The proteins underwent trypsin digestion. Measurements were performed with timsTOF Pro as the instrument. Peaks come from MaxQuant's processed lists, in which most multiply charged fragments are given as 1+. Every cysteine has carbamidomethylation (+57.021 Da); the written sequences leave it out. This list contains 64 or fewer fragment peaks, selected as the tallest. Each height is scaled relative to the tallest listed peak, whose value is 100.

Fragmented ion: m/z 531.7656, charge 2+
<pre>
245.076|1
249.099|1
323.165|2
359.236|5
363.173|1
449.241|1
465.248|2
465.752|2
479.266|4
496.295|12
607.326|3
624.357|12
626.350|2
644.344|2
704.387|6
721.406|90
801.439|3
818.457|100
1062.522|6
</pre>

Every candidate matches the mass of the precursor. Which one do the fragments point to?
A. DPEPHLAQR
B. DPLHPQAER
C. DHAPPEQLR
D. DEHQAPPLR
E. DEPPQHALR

Option E. Matches (b and y ions) = 2 for A, 0 for B, 0 for C, 2 for D and 6 for E.

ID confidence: secure, 99%
Identified fragments:
359.24	y3 +ALR
496.30	y4 +H
624.36	y5 +Q
721.41	y6 +P
818.46	y7 +P
245.08	b2 +DE
479.27	y4-NH3
607.33	y5-NH3
704.39	y6-NH3
801.44	y7-NH3
465.25	y8-H2O^2+
1062.52	p
363.17	int(PQH)
644.34	int(PPQHAL)